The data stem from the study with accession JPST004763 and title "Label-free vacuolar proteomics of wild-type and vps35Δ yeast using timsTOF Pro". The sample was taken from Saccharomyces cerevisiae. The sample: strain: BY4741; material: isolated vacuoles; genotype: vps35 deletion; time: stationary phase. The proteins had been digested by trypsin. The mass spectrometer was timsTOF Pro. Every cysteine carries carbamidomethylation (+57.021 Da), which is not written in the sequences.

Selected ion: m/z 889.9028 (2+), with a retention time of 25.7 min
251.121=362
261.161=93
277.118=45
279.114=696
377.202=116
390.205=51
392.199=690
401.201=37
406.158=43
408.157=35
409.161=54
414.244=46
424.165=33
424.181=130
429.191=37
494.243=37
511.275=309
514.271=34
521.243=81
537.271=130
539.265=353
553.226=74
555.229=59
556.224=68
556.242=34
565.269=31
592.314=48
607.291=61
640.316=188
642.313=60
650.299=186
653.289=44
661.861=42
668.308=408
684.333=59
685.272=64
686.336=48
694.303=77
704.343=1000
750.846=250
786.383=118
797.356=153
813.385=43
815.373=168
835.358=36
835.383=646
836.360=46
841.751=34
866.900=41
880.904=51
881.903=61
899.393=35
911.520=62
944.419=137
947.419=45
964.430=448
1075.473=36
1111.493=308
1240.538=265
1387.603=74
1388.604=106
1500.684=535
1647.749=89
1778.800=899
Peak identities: 377.202 is y3 +TEK | 607.291 is y5 +TE | 704.343 is y6 +P | 835.383 is y7 +M | 964.430 is y8 +E | 1111.493 is y9 +F | 556.242 is y9²⁺ | 1240.538 is y10 +E | 1387.603 is y11 +F | 694.303 is y11²⁺ | 1500.684 is y12 +L | 750.846 is y12²⁺ | 1647.749 is y13 +F | 279.114 is b2 +MF | 392.199 is b3 +L | 539.265 is b4 +F | 668.308 is b5 +E | 815.373 is b6 +F | 944.419 is b7 +E | 686.336 is y6-H2O | 650.299 is b5-H2O | 797.356 is b6-H2O | 251.121 is a2 | 511.275 is a4 | 640.316 is a5 | 880.904 is precursor-H2O²⁺ | 1778.800 is precursor | 261.161 is int FL | 277.118 is int FE | 406.158 is int EFE | 408.157 is int FEM | 537.271 is int FLFE | 553.226 is int FEFE | 1388.604 is y11 isotope
Match: MFLFEFEMPTETEK
Estimated probability: 0.99
Error: -1.8 ppm | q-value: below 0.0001 | Species: Saccharomyces cerevisiae | Observed mass: 1777.791 Da | Stretches of unproven order: T10-E11, T12-K14